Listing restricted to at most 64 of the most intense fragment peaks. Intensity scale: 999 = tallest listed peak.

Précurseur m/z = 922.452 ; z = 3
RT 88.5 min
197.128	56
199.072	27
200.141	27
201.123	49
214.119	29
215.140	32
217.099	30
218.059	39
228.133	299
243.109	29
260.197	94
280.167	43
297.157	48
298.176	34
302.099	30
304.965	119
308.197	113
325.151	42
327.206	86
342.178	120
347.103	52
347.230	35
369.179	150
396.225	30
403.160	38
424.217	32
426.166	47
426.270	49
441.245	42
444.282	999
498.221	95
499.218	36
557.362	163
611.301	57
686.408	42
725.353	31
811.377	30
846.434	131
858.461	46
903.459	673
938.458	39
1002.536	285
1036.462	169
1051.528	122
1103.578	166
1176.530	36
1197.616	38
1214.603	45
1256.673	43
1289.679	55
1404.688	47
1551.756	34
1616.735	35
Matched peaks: 260.197 [y2 +LK], 347.230 [y3 +S], 444.282 [y4 +P], 557.362 [y5 +L], 686.408 [y6 +E], 846.434 [y7 +C[Carbamidomethyl]], 903.459 [y8 +G], 1002.536 [y9 +V], 1103.578 [y10 +T], 1289.679 [y11 +W], 1404.688 [y12 +D], 1551.756 [y13 +F], 228.133 [b3 +GAV], 327.206 [b4 +V], 441.245 [b5 +N], 938.458 [b10], 1051.528 [b11 +I], 1214.603 [b12 +Y], 426.270 [y4-H2O], 424.217 [b5-NH3], 200.141 [a3], 197.128 [internal-PV], 201.123 [internal-TV], 214.119 [internal-VN], 218.059 [internal-GC[Carbamidomethyl]], 280.167 [internal-LPS-H2O], 298.176 [internal-LPS], 302.099 [internal-GDE], 347.103 [internal-GC[Carbamidomethyl]E], 369.179 [internal-PVGD], 403.160 [internal-DWT], 426.166 [internal-YFD], 498.221 [internal-PVGDE], 611.301 [internal-PVGDEI]
Proposed peptide: GAVVNPVGDEIYFDWTVGC[Carbamidomethyl]ELPSLK (99%)
Modifications: carbamidomethylation on C19; Monoisotopic mass: 2764.3418 Da; Bonds covered: 17 of 24; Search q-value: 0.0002; Observed mass: 2764.334 Da; Order not fixed by the main ion series: G1-V3, P6-E10, L24-K25

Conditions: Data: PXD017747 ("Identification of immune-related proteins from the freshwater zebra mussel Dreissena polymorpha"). In terms of species, the sample is from Dreissena polymorpha. The protease used was trypsin. Acquired on Q Exactive HF.